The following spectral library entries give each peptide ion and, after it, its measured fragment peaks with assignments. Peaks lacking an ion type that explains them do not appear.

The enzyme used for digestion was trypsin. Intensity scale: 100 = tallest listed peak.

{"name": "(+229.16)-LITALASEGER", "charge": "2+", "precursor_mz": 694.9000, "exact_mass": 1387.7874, "peakList": [[141.066, 21, "internal-AS-H2O"], [158.093, 41, "y1-NH3+"], [159.076, 27, "internal-AS"], [175.118, 100, "y1+"], [230.169, 79, "intact tag"], [315.255, 12, "a1+"], [343.252, 31, "b1+"], [361.182, 38, "y3+"], [456.335, 39, "b2+"], [560.229, 12, "y5-NH3+"], [628.421, 26, "b4+"], [741.499, 16, "b5+"], [761.382, 19, "y7+"], [899.570, 29, "b7+"], [916.442, 11, "y9-NH3+"], [933.463, 21, "y9+"], [1028.615, 16, "b8+"], [1046.541, 16, "y10+"]]}
How sure: very high, 99%

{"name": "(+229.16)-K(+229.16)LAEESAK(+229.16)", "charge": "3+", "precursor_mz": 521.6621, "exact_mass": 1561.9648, "peakList": [[230.170, 100, "intact tag"], [294.215, 14, "b1++"], [376.275, 12, "y1+"], [386.278, 10, "b3++"], [450.799, 16, "b4++"], [515.318, 22, "b5++"], [534.342, 31, "y3+"], [558.835, 14, "b6++"], [559.430, 11, "a1+"], [587.425, 18, "b1+"], [663.386, 33, "y4+"], [792.426, 29, "y5+"], [863.465, 28, "y6+"], [900.593, 11, "b4+"], [976.550, 24, "y7+"]]}
How sure: very high, 99%

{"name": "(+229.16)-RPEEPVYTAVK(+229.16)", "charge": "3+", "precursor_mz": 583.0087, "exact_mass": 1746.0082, "peakList": [[136.074, 100, "imm Y"], [145.096, 13, "internal-TA-CO"], [169.132, 27, "internal-PV-CO"], [173.090, 14, "internal-TA"], [197.127, 10, "internal-PV"], [227.102, 9, "internal-PE"], [230.168, 42, "intact tag"], [371.208, 17, "b4++"], [376.274, 27, "y1+"], [419.734, 21, "b5++"], [469.268, 25, "b6++"], [475.343, 31, "y2+"], [546.379, 46, "y3+"], [550.800, 19, "b7++"], [577.005, 12, "p-H2O+++"], [592.317, 16, "b8-H2O++"], [595.338, 8, "b3-NH3+"], [601.324, 18, "b8++"], [636.841, 18, "b9++"], [647.427, 50, "y4+"], [724.381, 20, "b4-NH3+"], [741.409, 13, "b4+"], [810.491, 33, "y5+"], [920.505, 8, "b6-NH3+"], [937.527, 20, "b6+"], [1006.614, 9, "y7+"]]}
How sure: very high, 99%